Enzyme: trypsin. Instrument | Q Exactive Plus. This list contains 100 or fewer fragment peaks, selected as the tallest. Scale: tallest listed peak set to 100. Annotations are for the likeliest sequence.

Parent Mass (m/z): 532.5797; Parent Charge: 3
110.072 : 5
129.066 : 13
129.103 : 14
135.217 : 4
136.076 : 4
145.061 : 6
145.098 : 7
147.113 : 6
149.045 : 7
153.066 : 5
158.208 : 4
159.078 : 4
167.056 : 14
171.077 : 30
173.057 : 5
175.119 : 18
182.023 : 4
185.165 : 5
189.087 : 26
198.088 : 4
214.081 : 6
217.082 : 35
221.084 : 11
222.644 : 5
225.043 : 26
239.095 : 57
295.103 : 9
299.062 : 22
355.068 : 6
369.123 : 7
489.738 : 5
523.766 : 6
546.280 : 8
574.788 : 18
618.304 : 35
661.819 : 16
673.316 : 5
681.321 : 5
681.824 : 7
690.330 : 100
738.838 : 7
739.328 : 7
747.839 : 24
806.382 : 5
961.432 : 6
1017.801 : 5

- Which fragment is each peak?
  - 175.119: y1
- 489.738: y8²⁺
- 546.280: y9²⁺
- 574.788: y10²⁺
- 618.304: y11²⁺
- 661.819: y12²⁺
- 690.330: y13²⁺
- 747.839: y14²⁺
- 217.082: b2
- 961.432: y8-NH3
- 681.321: y13-H2O²⁺
- 681.824: y13-NH3²⁺
- 738.838: y14-H2O²⁺
- 739.328: y14-NH3²⁺
- 189.087: a2
- 145.061: int. GS
- 173.057: int. DG

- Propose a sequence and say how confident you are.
  TDGSSGLNEESTSRR (0.99)

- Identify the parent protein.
  C-terminal binding protein AN (AN, O23702), residues 436 to 450; number of other genes with the same peptide: 2.

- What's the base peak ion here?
  m/z 690.330 = y13²⁺; the last 13 residues (GSSGLNEESTSRR), charge 2+.